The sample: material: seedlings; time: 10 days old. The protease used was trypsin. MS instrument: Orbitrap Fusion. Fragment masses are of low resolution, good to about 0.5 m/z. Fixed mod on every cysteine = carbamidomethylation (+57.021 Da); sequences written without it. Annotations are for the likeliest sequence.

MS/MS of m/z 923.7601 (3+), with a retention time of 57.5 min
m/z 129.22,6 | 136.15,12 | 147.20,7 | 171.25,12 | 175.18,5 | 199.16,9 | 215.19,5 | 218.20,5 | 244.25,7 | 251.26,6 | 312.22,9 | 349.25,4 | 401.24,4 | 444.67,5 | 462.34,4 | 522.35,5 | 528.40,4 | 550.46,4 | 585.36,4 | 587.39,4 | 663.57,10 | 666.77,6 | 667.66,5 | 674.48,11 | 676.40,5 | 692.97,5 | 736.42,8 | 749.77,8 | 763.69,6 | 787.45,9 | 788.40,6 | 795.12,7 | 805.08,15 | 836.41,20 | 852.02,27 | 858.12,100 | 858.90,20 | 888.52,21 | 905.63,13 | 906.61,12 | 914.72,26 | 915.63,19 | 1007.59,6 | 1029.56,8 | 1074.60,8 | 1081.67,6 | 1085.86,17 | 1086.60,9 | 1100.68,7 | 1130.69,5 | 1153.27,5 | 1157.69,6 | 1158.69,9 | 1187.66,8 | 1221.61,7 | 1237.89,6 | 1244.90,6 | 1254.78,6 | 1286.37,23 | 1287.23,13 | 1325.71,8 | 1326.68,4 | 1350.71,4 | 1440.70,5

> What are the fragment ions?
175.18	y1
312.22	y2
587.39	y4
674.48	y5
787.45	y6
888.52	y7
1074.60	y9
1221.61	y10
692.97	y11^2+
736.42	y12^2+
1081.67	y18^2+
1158.69	y20^2+
1237.89	y22^2+
1286.37	y23^2+
858.12	y23^3+
199.16	b2
171.25	a2
136.15	Y immonium
788.40	y6 iso1

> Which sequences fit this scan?
VVPGTGPDQYNVASYM[Oxidation]SVTLSCDHR
Match confidence: 0.99